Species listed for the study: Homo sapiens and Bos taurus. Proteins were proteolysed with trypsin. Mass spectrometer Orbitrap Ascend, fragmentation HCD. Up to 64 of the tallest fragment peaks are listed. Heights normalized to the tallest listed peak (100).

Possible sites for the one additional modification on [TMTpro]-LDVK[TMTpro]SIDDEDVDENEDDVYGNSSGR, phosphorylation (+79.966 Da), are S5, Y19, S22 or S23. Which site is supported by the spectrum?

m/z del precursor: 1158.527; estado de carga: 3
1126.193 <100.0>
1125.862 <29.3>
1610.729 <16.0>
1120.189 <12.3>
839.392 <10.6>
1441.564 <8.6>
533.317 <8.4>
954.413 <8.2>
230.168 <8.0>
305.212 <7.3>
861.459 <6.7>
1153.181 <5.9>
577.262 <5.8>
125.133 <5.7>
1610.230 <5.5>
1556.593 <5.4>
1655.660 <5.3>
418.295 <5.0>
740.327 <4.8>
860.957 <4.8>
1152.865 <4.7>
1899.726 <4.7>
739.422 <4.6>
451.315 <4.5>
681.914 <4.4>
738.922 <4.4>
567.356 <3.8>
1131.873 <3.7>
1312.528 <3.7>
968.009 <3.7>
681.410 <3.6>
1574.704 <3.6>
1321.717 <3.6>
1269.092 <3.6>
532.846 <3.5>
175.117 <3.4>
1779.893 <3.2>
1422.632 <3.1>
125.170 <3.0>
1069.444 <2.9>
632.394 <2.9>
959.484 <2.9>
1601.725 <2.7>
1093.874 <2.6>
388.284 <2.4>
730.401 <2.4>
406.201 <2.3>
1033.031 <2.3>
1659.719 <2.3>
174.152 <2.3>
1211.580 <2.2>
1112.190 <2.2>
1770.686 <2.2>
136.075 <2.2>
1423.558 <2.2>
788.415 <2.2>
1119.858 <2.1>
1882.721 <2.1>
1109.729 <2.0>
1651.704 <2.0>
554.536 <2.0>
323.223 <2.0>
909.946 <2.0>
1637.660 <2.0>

[TMTpro]-LDVK[TMTpro]S[Phospho]IDDEDVDENEDDVYGNSSGR, with S5 as the site. Ion(s) y8 at 839.392, y9 at 954.413 and y13 at 1441.564: match for S5, no match for Y19. When tested against y8 at 839.392, y9 at 954.413 and y13 at 1441.564, the placement at S5 holds and the placement at S22 does not. y8 at 839.392, y9 at 954.413 and y13 at 1441.564: consistent with S5, not with S23.

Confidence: 99%
What each peak is: 175.12: y1, 406.20: y4, 577.26: y6, 740.33: y7, 839.39: y8, 954.41: y9, 1069.44: y10, 1312.53: y12, 1441.56: y13, 1556.59: y14, 1655.66: y15, 1770.69: y16, 1899.73: y17, 418.30: b1, 533.32: b2, 632.39: b3, 532.85: b4^2, 730.40: b7^2, 909.95: b10^2, 959.48: b11^2, 1423.56: y13-H2O, 1637.66: y15-H2O, 567.36: b5-H3PO4^2, 681.41: b7-H3PO4^2, 738.92: b8-H3PO4^2, 860.96: b10-H3PO4^2, 968.01: b12-H3PO4^2, 1211.58: b16-H3PO4^2, 1269.09: b17-H3PO4^2, 1125.86: parent-H3PO4^3, 136.08: immonium Y, 305.21: cleaved tag, 681.91: b7-H3PO4^2 13C, 739.42: b8-H3PO4^2 13C, 861.46: b10-H3PO4^2 13C, 1126.19: parent-H3PO4^3 13C